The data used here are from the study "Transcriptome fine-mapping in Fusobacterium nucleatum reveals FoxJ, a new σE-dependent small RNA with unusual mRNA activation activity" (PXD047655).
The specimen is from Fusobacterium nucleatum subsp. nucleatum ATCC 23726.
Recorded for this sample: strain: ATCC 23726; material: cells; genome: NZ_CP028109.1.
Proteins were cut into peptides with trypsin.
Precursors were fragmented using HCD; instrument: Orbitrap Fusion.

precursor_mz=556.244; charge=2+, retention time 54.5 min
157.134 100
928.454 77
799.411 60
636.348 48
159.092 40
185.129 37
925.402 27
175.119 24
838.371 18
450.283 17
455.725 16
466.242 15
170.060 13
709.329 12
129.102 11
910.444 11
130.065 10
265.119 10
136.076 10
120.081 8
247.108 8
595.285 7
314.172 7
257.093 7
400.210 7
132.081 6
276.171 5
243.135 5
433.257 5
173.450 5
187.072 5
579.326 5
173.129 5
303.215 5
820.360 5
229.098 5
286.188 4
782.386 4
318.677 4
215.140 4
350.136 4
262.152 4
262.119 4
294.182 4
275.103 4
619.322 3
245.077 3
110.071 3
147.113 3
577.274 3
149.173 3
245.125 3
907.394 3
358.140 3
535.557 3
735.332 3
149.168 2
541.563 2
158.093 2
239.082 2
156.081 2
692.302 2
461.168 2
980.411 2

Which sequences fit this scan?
{"WSENEGFRS": 0.99}

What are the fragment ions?
immonium F	120.081
immonium W	159.092
y2-NH3	245.125
y2	262.152
y4	466.242
y5-H2O	577.274
y5	595.285
y6-NH3	692.302
y6	709.329
y7-H2O	820.360
y7	838.371
y8-H2O	907.394
y8	925.402
Apparently also in the isolation window: AIEYGEFKR (2+, m/z 556.79): y1 175.119, b2 185.129, y2 303.215, b3 314.172, y3 450.283, y4 579.326, y5 636.348, y6 799.411, y7 928.454